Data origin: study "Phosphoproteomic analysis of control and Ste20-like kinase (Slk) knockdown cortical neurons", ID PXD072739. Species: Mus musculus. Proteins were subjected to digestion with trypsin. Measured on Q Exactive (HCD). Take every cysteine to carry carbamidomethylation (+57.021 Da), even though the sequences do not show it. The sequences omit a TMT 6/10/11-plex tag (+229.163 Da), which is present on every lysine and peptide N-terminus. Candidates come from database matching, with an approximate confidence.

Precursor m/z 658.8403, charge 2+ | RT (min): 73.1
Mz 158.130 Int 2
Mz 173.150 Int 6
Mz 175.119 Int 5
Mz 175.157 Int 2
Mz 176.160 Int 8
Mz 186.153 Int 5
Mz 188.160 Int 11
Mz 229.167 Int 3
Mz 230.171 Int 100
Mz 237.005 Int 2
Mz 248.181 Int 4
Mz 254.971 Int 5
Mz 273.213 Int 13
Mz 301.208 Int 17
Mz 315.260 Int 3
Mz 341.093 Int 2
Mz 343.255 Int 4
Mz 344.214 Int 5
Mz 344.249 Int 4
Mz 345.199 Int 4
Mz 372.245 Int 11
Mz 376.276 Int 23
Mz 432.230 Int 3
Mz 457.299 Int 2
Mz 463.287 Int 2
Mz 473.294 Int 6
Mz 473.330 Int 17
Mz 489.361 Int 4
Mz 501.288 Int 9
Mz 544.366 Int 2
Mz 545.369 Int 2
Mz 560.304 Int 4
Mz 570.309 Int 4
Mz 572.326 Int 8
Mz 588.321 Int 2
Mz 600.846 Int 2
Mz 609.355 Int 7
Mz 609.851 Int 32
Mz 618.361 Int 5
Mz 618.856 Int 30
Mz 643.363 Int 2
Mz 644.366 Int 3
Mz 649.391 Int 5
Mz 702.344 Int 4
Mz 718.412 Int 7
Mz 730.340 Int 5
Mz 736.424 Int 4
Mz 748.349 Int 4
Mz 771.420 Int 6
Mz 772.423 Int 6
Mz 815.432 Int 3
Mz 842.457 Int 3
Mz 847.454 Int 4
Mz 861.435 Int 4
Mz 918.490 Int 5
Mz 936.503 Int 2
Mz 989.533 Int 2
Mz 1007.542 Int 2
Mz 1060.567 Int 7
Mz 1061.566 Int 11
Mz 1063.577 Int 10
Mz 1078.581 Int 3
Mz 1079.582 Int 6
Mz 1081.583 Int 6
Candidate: AAES[Phospho]CIK - secure, 99%
Monoisotopic mass: 1315.6613 Da; Intensity explained: 50%; Backbone bonds with an ion: 6 of 6; Taxon: Mus musculus; Measured neutral mass: 1315.666 Da
Identified fragments:
- 230.171: tag ion
- 273.213: a1
- 301.208: b1
- 344.249: a2
- 372.245: b2
- 376.276: y1
- 473.294: a3
- 489.361: y2
- 501.288: b3
- 570.309: b4-H3PO4
- 609.851: precursor-H3PO4 2+
- 649.391: y3
- 718.412: y4-H3PO4
- 730.340: b5-H3PO4
- 847.454: y5-H3PO4
- 918.490: y6-H3PO4
Further peaks fit a co-eluting peptide: LNDAQAPK (2+, m/z 657.89): b2 457.299, y2 473.330, y3 544.366, b3 572.326, b4 643.363, b5 771.420, b6 842.457